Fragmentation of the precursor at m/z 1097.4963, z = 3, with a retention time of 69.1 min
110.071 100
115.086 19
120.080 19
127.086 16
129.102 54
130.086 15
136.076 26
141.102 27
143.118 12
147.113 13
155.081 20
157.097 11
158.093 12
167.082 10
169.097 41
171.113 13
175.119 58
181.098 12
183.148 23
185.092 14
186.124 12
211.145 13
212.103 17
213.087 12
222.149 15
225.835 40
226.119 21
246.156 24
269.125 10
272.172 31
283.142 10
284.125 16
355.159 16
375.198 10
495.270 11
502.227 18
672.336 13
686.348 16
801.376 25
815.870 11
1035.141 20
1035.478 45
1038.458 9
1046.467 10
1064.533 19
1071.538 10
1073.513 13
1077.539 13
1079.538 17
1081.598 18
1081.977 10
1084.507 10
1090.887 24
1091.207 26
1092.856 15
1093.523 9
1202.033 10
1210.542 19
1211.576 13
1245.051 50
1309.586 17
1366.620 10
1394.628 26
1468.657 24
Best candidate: unidentified
Observed mass: 3289.467 Da

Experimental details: Species: Homo sapiens. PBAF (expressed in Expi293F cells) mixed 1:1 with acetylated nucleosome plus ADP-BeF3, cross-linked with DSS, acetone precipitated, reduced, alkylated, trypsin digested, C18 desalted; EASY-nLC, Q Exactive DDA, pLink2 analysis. The sample: strain: Expi293F; material: purified recombinant PBAF complex bound to acetylated nucleosome; treatment: DSS cross-linking with ADP-BeF3. The digesting enzyme was trypsin. Precursors were fragmented using HCD; instrument: Q Exactive.